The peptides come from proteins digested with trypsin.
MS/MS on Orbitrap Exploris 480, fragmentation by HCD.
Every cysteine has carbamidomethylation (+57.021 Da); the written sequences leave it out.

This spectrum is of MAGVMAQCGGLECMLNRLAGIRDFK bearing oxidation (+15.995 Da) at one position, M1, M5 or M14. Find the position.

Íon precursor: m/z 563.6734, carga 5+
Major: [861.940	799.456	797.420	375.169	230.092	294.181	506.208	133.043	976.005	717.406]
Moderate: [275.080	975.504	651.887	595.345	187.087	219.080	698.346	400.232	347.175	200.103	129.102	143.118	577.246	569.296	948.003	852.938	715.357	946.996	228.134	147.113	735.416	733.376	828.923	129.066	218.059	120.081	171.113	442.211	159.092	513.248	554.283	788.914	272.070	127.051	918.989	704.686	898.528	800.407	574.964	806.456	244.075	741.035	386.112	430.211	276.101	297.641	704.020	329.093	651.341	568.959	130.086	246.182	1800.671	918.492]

Modification site M1, peptide M[Oxidation]AGVMAQCGGLECMLNRLAGIRDFK. A fit to b2 at 219.080, b3 at 276.101 and b4 at 375.169 is obtained with M1 and not with M5. Placement on M1 fits b4 at 375.169, y13^2+ at 797.420 and y14^2+ at 861.940; placement on M14 does not.

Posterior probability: 0.99
Fragment annotation: 120.081 imm(F), 129.066 int AG, 129.102 y1-18, 130.086 y1-17, 133.043 imm(C(cam)), 143.118 int GL-28, 147.113 y1, 171.113 int GL, 200.103 int AQ, 218.059 int CG, 219.080 b2, 228.134 int LN, 275.080 int CGG, 276.101 b3, 294.181 y2, 347.175 a4, 375.169 b4, 430.211 int VMAQ, 442.211 b5-64, 506.208 b5, 513.248 b6-64, 574.964 y14^3+, 577.246 b6, 595.345 y10^2+, 651.887 y11^2+, 704.020 y18^3+, 717.406 y12^2+, 735.416 y6, 788.914 y13-17^2+, 797.420 y13^2+, 806.456 y7, 852.938 y14-18^2+, 861.940 y14^2+, 918.492 y15^2+, 918.989 y15^2+ iso1, 946.996 y16^2+, 975.504 y17^2+, 976.005 y17^2+ iso1